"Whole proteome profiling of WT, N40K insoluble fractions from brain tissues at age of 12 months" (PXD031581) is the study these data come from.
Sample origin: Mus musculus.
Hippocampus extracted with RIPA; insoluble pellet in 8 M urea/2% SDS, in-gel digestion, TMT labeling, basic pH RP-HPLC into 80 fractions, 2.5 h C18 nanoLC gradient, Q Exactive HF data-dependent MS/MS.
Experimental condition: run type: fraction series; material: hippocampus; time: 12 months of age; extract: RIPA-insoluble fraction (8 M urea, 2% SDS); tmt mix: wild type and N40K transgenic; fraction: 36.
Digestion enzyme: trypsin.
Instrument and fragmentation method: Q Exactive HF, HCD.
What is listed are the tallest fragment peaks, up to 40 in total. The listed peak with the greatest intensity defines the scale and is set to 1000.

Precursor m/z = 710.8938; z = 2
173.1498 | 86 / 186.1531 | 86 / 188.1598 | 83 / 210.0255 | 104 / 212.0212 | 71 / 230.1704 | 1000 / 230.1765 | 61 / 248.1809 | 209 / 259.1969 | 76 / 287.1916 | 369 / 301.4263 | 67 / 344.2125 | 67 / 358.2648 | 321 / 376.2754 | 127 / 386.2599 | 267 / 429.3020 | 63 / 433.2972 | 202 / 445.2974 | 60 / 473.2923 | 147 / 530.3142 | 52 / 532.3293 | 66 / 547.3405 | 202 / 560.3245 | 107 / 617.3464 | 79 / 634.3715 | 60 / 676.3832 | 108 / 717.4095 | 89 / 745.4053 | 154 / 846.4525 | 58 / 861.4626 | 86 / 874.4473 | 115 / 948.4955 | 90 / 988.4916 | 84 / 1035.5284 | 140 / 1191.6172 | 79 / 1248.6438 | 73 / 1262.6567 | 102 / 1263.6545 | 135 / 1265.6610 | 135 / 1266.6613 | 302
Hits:
1. [+229.1629]-GVSSGQENGK[+229.1629] | 99%
Modifications: a TMT 6/10/11-plex tag on the N-terminus and a TMT 6/10/11-plex tag on K10
Explained intensity: 69%
From protein: Cell adhesion molecule 4 (Cadm4, Q8R464)
Taxon: Mus musculus
Measured neutral mass: 1419.773 Da
Labelled peaks:
- 230.17: cleaved tag
- 259.20: a1
- 287.19: b1
- 358.26: a2
- 376.28: y1
- 386.26: b2
- 433.30: y2
- 445.30: a3
- 473.29: b3
- 530.31: y3-NH3
- 532.33: a4
- 547.34: y3
- 560.32: b4
- 617.35: b5
- 676.38: y4
- 717.41: a6
- 745.41: b6
- 846.45: a7
- 861.46: y6
- 874.45: b7
- 948.50: y7
- 988.49: b8
- 1035.53: y8